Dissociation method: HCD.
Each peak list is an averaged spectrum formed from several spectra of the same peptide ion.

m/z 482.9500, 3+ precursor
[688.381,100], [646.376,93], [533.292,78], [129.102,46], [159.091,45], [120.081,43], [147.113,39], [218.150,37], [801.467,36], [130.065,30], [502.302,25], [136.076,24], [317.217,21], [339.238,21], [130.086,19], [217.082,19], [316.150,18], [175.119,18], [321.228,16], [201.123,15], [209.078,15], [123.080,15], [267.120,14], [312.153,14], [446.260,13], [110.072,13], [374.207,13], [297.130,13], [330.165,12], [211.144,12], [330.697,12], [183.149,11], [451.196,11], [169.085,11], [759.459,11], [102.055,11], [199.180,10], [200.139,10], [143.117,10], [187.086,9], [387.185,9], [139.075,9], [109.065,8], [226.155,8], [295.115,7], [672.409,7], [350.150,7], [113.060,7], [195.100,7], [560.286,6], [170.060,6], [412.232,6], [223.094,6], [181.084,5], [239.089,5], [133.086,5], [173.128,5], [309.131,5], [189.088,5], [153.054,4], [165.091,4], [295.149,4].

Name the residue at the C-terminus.
It is lysine (K).

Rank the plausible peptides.
KPIYWILSEVAK
Certainty: 99%

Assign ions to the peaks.
immonium E 102.055
y1-18 129.102
y1-17 130.086
immonium Y 136.076
y1 147.113
immonium W 159.091
PI-28 internal 183.149
SE-28 internal 189.088
y2-18 200.139
y2-17 201.123
PI internal 211.144
SE internal 217.082
y2 218.150
b2 226.155
LSE-18 internal 312.153
SEV internal 316.150
y3 317.217
b3-18 321.228
LSE internal 330.165
b3 339.238
YW internal 350.150
PIY internal 374.207
SEVA internal 387.185
y4 446.260
b4 502.302
y5 533.292
PIYW internal 560.286
y6 646.376
b5 688.381
y7 759.459
b6 801.467

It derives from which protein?
Putative dimethyl sulfoxide reductase chain YnfE (ynfE, P77374), residues 554 to 565.

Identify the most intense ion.
m/z 688.381 is labelled b5, which refers to the first 5 residues (KPIYW), charge 1+.

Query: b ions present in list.
b2, b3, b4, b5 and b6.

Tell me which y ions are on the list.
y1, y2, y3, y4, y5, y6 and y7.